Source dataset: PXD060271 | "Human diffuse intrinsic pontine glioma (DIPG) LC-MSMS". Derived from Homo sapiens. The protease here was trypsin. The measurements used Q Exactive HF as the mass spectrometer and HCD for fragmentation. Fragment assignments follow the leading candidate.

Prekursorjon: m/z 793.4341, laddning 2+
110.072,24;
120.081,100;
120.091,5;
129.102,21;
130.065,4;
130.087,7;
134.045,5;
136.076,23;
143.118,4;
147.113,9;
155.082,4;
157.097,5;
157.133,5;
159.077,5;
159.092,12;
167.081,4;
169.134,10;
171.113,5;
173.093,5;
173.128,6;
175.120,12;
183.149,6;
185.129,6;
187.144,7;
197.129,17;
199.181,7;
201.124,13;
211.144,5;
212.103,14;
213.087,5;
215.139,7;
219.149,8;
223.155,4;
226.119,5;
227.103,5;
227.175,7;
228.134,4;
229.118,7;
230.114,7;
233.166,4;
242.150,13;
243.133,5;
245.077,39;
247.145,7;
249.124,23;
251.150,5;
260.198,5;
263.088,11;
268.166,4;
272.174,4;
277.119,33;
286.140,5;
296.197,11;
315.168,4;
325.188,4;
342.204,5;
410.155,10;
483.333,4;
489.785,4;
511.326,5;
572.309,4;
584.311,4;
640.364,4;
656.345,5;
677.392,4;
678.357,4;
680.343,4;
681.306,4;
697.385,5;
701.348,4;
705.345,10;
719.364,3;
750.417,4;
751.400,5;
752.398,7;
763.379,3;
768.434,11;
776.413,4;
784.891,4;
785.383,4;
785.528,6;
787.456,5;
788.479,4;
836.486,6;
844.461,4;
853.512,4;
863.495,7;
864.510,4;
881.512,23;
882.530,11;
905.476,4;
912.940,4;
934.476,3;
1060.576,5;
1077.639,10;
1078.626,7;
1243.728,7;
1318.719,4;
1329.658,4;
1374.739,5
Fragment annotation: immonium F at 120.08; y1 at 134.05; a2 at 157.13; b2 at 185.13; int. GLG at 228.13; b3 at 242.15; y2-H2O at 245.08; y2 at 263.09; int. GVE at 286.14; int. PVV at 296.20; y3 at 410.16; a6 at 483.33; b6 at 511.33; int. PVVFE at 572.31; b7 at 640.36; y6 at 705.35; b8-H2O at 750.42; b8-NH3 at 751.40; b8 at 768.43; a9 at 853.51; b9-H2O at 863.50; b9 at 881.51; b11 at 1077.64
Proposed sequence: ALGLGVEQLPVVFED [0.99]
Formula: C73H116N16O23 | Error: +8.6 ppm | Matched intensity: 36% | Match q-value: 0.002 | Neutral mass: 1584.854 Da | Termini: one end was not made by the enzyme